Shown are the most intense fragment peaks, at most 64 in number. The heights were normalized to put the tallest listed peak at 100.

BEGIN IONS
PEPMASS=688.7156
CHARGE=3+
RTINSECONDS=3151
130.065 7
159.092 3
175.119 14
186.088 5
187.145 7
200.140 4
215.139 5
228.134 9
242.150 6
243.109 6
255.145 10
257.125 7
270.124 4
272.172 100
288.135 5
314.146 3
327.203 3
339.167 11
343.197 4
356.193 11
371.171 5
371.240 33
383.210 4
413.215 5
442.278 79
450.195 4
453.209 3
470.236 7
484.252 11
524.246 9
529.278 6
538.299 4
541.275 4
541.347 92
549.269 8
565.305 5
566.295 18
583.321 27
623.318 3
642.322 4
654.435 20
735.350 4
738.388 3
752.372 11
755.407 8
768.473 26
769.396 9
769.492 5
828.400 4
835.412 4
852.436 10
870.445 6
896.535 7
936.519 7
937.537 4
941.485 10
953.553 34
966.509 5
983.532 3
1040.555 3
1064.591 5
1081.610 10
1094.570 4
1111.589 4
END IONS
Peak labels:
175.12	y1 +R
272.17	y2 +P
371.24	y3 +V
442.28	y4 +A
541.35	y5 +V
654.44	y6 +L
768.47	y7 +N
896.54	y8 +Q
953.55	y9 +G
1081.61	y10 +Q
228.13	b2 +LN
356.19	b3 +Q
484.25	b4 +Q
583.32	b5 +V
769.40	b6 +W
870.45	b7 +T
983.53	b8 +L
1111.59	b9 +Q
255.15	y2-NH3
936.52	y9-NH3
1064.59	y10-NH3
339.17	b3-NH3
565.31	b5-H2O
566.30	b5-NH3
752.37	b6-NH3
852.44	b7-H2O
966.51	b8-NH3
1094.57	b9-NH3
200.14	a2
186.09	internal QG
187.15	internal TL-CO
215.14	internal TL
242.15	internal LQ
243.11	internal NQ
257.13	internal QQ
270.12	internal WT-H2O
288.14	internal WT
314.15	internal QGQ
327.20	internal NLV
343.20	internal TLQ
371.17	internal NQQ
413.22	internal GQNL
470.24	internal NQQV
529.28	internal WTLQ
159.09	immonium W
ID: LNQQVWTLQGQNLVAVPR (confident)
Mods: none
Chemical formula: C92H150N28O26
Theoretical neutral mass: 2063.1276 Da
Error: -1.3 ppm
Share of listed intensity explained: 87%
Cleavages seen: 16 of 17
Organism: Homo sapiens
Order taken from the database: L1-N2

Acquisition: The sample was prepared from Homo sapiens. Peptide fragmentation: HCD.